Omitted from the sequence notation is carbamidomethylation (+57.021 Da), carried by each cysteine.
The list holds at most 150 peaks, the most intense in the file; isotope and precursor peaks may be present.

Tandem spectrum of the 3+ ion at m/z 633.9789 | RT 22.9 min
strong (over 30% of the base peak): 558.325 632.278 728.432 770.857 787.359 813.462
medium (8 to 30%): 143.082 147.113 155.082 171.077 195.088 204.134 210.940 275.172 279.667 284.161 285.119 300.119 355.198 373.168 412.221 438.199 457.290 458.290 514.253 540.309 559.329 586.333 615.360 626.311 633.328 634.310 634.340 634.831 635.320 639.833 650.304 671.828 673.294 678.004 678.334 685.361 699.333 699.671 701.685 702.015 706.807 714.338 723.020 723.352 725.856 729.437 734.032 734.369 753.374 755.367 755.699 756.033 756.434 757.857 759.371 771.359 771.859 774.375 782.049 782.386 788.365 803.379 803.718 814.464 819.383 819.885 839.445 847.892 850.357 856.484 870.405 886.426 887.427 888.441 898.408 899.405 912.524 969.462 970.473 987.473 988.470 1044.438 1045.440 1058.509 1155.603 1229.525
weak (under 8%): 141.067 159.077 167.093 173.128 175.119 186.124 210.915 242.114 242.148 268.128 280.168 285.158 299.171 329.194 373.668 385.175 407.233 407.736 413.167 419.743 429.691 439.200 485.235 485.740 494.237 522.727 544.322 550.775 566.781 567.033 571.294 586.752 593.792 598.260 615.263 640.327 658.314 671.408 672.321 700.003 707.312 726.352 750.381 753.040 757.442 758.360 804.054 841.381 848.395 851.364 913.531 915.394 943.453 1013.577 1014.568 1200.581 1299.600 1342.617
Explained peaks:
147.113: y1
204.134: y2
275.172: y3
558.325: y6
279.667: y6^2
671.408: y7
728.432: y8
856.484: y9
1155.603: y12
195.088: b2
632.278: b7
373.168: b8^2
429.691: b9^2
915.394: b10
1044.438: b11
522.727: b11^2
586.752: b12^2
1229.525: b13
615.263: b13^2
1342.617: b14
186.124: y2-18
626.311: y13-17^2
167.093: a2
242.148: int GLA
268.128: int P(+15.99)GP
284.161: int GLP(+15.99)
299.171: int QGL
300.119: int P(+15.99)GE
355.198: int P(+15.99)GLA
412.221: int QGLP(+15.99)
413.167: int P(+15.99)P(+15.99)GE
438.199: int P(+15.99)GPP(+15.99)G
280.168: y6^2 isotope
373.668: b8^2 isotope
439.200: int P(+15.99)GPP(+15.99)G isotope
559.329: y6 isotope
729.437: y8 isotope
1045.440: b11 isotope
Best candidate: GHP(+15.99)GPP(+15.99)GP(+15.99)P(+15.99)GEQGLP(+15.99)GLAGK [low, 60%] or something unlisted [low, 40%]

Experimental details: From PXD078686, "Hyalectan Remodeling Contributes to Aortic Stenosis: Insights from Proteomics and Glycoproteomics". Material from Homo sapiens was analysed. Conditions of this sample: material: aortic valve leaflet; extract: 4 M guanidine hydrochloride extract (core matrisome), deglycosylated. Protease: trypsin. Fragmentation by HCD; spectra measured on Q Exactive HF.